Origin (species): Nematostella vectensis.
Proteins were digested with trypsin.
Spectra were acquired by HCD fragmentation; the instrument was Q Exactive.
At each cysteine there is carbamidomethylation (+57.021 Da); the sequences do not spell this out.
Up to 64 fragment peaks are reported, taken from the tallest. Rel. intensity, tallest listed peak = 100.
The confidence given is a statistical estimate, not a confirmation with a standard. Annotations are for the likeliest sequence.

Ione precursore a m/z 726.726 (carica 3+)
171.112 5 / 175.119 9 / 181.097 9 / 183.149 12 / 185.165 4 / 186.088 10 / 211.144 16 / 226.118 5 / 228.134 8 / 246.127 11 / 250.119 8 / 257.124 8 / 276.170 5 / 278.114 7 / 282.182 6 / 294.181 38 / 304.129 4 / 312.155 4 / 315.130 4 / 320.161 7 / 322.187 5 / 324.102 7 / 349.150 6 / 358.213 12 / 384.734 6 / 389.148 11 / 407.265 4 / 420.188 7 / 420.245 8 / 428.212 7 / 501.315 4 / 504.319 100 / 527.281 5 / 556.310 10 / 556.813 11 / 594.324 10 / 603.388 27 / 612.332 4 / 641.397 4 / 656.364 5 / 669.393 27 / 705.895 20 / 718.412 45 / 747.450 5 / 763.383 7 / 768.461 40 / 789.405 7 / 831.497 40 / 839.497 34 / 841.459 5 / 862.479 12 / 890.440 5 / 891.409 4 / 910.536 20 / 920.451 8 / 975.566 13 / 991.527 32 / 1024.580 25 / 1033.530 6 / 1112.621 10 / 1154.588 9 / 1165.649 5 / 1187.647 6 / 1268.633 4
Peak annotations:
y2	294.181
y3	407.265
y4	504.319
y5	603.388
y6	718.412
y7	831.497
y8	991.527
y9	1154.588
y10	1268.633
b5	556.310
b6	669.393
b7	768.461
b7(2+)	384.734
b8	839.497
b9	910.536
b10	1024.580
b11	1187.647
b11(2+)	594.324
y2-18	276.170
a6	641.397
int VA	171.112
int PI-28	183.149
int NA	186.088
int PI	211.144
int LN	228.134
int NY-28	250.119
int AAN	257.124
int NY	278.114
int DVP	312.155
int NAE	315.130
int YC	324.102
int ANY	349.150
int PIF	358.213
int CID	389.148
int AANY	420.188
int LNAE	428.212
Leading candidate: KLNAELVAANYCIDVPIFK
ID confidence: confident, 99%
Modified residues: only the fixed ones
Monoisotopic mass: 2177.1555 Da
Matched intensity: 75%
Backbone bonds with an ion: 13 of 18
From protein: K Homology domain-containing protein (NEMVEDRAFT_v1g211503, A7SFJ6)
Residues: 471-489
Organism: Nematostella vectensis